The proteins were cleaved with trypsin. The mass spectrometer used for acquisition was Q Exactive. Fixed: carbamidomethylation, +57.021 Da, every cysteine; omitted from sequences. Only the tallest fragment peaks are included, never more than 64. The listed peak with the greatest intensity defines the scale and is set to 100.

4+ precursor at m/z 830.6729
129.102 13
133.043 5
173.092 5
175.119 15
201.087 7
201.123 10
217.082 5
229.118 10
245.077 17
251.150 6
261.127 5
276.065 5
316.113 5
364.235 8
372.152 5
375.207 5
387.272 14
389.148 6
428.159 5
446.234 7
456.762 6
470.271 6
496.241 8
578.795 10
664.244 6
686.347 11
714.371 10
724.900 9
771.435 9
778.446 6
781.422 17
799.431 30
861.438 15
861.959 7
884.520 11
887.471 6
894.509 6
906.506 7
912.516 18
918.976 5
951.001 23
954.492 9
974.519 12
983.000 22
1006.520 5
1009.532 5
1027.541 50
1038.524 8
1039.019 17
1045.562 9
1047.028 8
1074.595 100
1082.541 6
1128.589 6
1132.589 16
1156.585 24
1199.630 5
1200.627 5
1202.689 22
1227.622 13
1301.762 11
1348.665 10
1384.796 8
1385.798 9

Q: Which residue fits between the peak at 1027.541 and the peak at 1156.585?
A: Gap of 129.044 observed, consistent with residue mass 129.043 for glutamate (E).

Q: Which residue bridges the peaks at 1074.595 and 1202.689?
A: Gap of 128.094 observed, consistent with residue mass 128.095 for lysine (K).

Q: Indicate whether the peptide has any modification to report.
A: Yes, namely oxidation on M18.

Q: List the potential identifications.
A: EAIRESLLDEAQGADCLM[+15.9949]VKPAGAYLDIVR
Estimated confidence: high, 99%

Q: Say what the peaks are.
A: 133.043 = imm C(cam); 173.092 = a2; 175.119 = y1; 201.087 = b2; 201.123 = internal SL; 217.082 = internal ES; 229.118 = internal LD; 245.077 = internal DE; 261.127 = internal LM[+15.9949]; 276.065 = internal DC; 316.113 = internal DEA; 372.152 = internal QGAD; 375.207 = internal M[+15.9949]VK; 387.272 = y3; 389.148 = internal DCL; 456.762 = b8²⁺; 470.271 = b4; 578.795 = b10²⁺; 686.347 = b6; 724.900 = y13²⁺; 771.435 = a7; 778.446 = y6; 781.422 = b7-H2O; 799.431 = b7; 884.520 = a8; 894.509 = b8-H2O; 906.506 = y8; 912.516 = b8; 918.976 = y16²⁺; 951.001 = y18-CH4SO²⁺; 954.492 = y17²⁺; 983.000 = y18²⁺; 1009.532 = b9-H2O; 1027.541 = b9; 1038.524 = y19-NH3²⁺; 1039.019 = y19-NH3²⁺ iso1; 1047.028 = y19²⁺; 1074.595 = y10; 1082.541 = y20²⁺; 1128.589 = a10; 1156.585 = b10; 1199.630 = a11; 1200.627 = a11 iso1; 1202.689 = y11; 1227.622 = b11; 1301.762 = y12; 1384.796 = y13-CH4SO; 1385.798 = y13-CH4SO iso1

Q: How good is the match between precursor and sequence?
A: Since the calculated m/z is 830.6720, the error works out to +1.1 ppm.

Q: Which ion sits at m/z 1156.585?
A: Ion b10 is the peak at m/z 1156.585: the first 10 residues (EAIRESLLDE), charge 1+.

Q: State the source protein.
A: Delta-aminolevulinic acid dehydratase (hemB, P0ACB2), residues 228 to 257.

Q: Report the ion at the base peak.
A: The peak at m/z 1074.595 is assigned to y10, which represents the last 10 residues (PAGAYLDIVR), charge 1+.